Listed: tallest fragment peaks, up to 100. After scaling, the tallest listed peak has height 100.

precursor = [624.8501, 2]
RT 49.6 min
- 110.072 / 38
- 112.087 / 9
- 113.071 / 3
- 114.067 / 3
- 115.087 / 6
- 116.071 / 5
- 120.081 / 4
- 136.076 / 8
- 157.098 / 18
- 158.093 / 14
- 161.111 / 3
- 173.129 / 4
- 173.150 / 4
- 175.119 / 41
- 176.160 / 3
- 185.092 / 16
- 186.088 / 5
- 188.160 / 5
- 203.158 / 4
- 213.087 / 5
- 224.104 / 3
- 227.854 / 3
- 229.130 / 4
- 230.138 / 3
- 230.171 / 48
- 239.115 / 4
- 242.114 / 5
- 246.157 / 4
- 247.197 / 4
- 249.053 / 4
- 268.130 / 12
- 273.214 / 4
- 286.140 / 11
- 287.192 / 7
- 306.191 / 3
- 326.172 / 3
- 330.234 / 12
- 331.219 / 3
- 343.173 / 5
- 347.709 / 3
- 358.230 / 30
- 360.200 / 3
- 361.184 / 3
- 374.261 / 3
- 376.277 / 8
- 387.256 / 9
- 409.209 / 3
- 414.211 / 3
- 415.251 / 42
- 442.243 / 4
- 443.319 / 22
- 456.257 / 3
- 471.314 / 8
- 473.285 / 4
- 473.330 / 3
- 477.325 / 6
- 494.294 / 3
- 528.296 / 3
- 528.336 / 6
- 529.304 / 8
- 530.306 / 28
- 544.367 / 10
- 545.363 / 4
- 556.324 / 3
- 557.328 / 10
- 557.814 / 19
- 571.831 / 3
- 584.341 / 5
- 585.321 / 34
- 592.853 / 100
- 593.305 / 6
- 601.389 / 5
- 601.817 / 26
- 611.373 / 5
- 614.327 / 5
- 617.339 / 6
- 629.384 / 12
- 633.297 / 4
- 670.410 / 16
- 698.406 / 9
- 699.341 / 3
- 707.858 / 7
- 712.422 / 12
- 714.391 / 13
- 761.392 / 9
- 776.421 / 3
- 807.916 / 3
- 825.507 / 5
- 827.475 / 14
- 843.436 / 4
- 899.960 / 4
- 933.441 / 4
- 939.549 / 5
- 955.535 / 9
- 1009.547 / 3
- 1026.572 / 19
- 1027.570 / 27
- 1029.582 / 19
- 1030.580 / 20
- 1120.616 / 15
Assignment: [TMT6plex]-QIGTM[Oxidation]LNAR
Probability: 99%
Also possible: -
Modified residues: a TMT 6/10/11-plex tag on the N-terminus and oxidation on M5; Formula: C49[13C]4H94N15[15N]O16S; Theoretical neutral mass: 1247.6859 Da; Bond coverage: 8 of 8; Measured neutral mass: 1247.686 Da
Peak annotations: y1 +R (175.119), y2 +A (246.157), y3 +N (360.200), y4 +L (473.285), y6++ +TM[Oxidation] (361.184), b1 +[TMT6plex]-Q (358.230), b2 +I (471.314), b3 +G (528.336), b4 +T (629.384), b5 +M[Oxidation] (776.421), y1-NH3 (158.093), y2-NH3 (229.130), y3-NH3 (343.173), y4-NH3 (456.257), y5-CH4SO (556.324), y7-CH4SO (714.391), y8-CH4SO (827.475), b4-H2O (611.373), b5-CH4SO (712.422), b6-CH4SO (825.507), b7-CH4SO (939.549), a1 (330.234), a2 (443.319), a4 (601.389), precursor-CH4SO++ (592.853), R-NH3 immonium (112.087), whole tag (230.171)

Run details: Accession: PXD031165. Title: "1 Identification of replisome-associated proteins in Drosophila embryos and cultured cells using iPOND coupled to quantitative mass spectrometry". Species: Drosophila melanogaster. Experimental condition: extract: iPOND streptavidin pull-down of EdU-labelled nascent chromatin; multiplexed conditions: EdU pulse and thymidine chase replicates. Protease used: trypsin. Peptides were fragmented with HCD.